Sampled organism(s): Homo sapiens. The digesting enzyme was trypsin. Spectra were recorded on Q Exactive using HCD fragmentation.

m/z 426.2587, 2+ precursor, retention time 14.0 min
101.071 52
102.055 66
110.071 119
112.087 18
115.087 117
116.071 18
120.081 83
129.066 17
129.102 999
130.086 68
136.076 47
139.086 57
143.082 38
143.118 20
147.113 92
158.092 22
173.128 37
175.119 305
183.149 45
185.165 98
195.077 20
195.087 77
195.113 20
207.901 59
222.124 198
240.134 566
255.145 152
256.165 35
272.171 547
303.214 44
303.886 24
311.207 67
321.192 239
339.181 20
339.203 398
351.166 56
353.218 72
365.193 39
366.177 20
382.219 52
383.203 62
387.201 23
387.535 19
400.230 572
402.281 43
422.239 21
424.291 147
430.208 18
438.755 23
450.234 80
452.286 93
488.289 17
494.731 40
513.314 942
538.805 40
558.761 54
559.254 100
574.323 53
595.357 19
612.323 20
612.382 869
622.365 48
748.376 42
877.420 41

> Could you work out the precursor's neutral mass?
850.503 Da; that is (m/z − 1.00728) times 2.

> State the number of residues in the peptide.
It contains 7 residues.

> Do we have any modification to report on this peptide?
Yes. Modification list: cyclisation to pyroglutamate on the N-terminus.

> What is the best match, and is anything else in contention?
[-17.0265]-QKVIQPR
Chance of being right: 99%

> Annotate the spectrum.
immonium Q 101.071, immonium R-NH3 112.087, y1-NH3+ 158.092, y1+ 175.119, b2-H2O+ 222.124, b2+ 240.134, y2-NH3+ 255.145, y2+ 272.171, a3+ 311.207, b3-H2O+ 321.192, b3+ 339.203, y3-H2O+ 382.219, y3-NH3+ 383.203, y3+ 400.230, a4+ 424.291, b4+ 452.286, y4+ 513.314, y5-NH3+ 595.357, y5+ 612.382

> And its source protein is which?
Trimethyllysine dioxygenase, mitochondrial (TMLHE, Q9NVH6), residues 143 to 149.